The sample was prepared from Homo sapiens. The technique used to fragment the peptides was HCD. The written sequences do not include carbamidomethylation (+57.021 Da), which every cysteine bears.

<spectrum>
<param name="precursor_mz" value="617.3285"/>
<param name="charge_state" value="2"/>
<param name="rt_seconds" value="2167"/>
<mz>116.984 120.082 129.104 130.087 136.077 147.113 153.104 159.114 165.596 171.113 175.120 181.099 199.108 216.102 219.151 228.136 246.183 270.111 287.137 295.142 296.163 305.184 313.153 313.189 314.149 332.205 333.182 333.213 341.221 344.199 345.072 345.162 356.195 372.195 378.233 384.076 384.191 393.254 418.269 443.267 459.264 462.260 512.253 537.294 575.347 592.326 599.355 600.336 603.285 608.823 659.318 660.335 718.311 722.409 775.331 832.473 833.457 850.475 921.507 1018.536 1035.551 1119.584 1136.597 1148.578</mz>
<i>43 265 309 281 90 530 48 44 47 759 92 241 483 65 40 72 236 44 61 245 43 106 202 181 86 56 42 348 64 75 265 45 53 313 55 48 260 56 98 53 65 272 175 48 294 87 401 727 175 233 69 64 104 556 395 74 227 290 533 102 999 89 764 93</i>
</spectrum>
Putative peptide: PTNAQFLESVK
Reliability: high, 99%
Alternative assignments: n/a
Modifications: none | Theoretical neutral mass: 1232.6401 Da | Precursor mass error: +1.9 ppm | Bond coverage: 10 of 10 | Protein match: UBX domain-containing protein 2B (UBXN2B, Q14CS0) | Precursor neutral mass: 1232.642 Da | Order not shown by the fragments: none
Labelled peaks: {"120.082": "immonium F", "129.104": "y1-H2O", "130.087": "y1-NH3", "147.113": "y1", "171.113": "a2", "181.099": "b2-H2O", "199.108": "b2", "246.183": "y2", "287.137": "int. TNA", "295.142": "b3-H2O", "313.153": "b3", "314.149": "int. NAQ", "333.213": "y3", "356.195": "a4", "384.191": "b4", "462.260": "y4", "512.253": "b5", "575.347": "y5", "608.823": "precursor-NH3 2+", "659.318": "b6", "722.409": "y6", "832.473": "y7-H2O", "833.457": "y7-NH3", "850.475": "y7", "921.507": "y8", "1018.536": "y9-NH3", "1035.551": "y9", "1119.584": "y10-NH3", "1136.597": "y10"}